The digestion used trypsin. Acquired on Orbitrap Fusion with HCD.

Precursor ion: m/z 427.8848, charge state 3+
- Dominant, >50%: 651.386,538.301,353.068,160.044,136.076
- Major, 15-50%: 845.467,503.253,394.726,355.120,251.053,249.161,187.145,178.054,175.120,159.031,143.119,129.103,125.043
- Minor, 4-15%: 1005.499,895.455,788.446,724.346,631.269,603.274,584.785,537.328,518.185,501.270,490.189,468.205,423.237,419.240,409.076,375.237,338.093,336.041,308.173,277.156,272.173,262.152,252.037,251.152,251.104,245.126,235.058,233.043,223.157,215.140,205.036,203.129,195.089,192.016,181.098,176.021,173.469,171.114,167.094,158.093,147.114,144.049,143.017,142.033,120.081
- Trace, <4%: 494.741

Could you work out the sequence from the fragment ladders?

The precursor at m/z 427.8848, charge 3+, has a neutral mass of 1280.633 Da.

y ladder, starting at 19.018 for water plus a proton, read from the C-terminus:
y1 175.120: +156.102 = R
y2 262.152: +87.032 = S
y3 375.237: +113.085 = L/I
y4 538.301: +163.064 = Y
y5 651.386: +113.085 = L/I
y6 788.446: +137.060 = H
y7 845.467: +57.021 = G
y8 1005.499: +160.032 = C(+57.02)
Last y -> MH+ (whole peptide): 276.14 = a gap (could be L/I + Y, in either order)

b ions, from the N-terminus, starting at a proton (1.007):
b2 277.156: +276.149 = a gap (could be L/I + Y, in either order)
b? 631.269: +354.113 = an open gap

What the steps support is [276.149 Da]C(+57.02)GHLYLSR; they leave the rest open. L is written for L/I.

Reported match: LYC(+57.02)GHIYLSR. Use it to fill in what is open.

Gap 276.149 -> LY (276.147)
Total: 1280.634 Da calculated, 1280.633 Da from the precursor.

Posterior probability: 0.99
Ions assigned: 136.076 = immonium Y | 538.301 = y4 | 651.386 = y5 | 845.467 = y7 | 249.161 = a2 | 503.253 = y8^2 | 355.120 = int C(+57.02)GH | 394.726 = y6^2 | 175.120 = y1 | 375.237 = y3 | 788.446 = y6 | 262.152 = y2 | 584.785 = y9^2 | 423.237 = y7^2 | 631.269 = b5 | 603.274 = a5 | 1005.499 = y8 | 518.185 = int YC(+57.02)GH | 158.093 = y1-NH3 | 277.156 = b2 | 468.205 = int C(+57.02)GHI | 245.126 = y2-NH3 | 308.173 = int GHI | 494.741 = y8-NH3^2